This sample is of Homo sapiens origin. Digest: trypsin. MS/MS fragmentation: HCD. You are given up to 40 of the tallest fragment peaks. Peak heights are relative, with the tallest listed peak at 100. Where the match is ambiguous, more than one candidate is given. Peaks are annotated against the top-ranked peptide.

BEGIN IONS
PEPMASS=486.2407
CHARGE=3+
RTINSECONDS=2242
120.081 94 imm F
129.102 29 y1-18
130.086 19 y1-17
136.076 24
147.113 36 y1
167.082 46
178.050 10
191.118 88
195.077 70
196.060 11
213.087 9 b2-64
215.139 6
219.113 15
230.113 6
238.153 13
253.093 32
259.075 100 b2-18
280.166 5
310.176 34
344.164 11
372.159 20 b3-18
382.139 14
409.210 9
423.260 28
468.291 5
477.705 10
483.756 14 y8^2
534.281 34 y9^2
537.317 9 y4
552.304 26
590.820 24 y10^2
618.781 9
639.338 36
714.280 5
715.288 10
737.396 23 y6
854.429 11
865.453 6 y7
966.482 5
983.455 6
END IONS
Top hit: EM(ox)LTTQAERFSK (0.99)
Precursor mass error: -1.7 ppm; Bond coverage: 7 of 11; Organism: Homo sapiens; Measured neutral mass: 1455.700 Da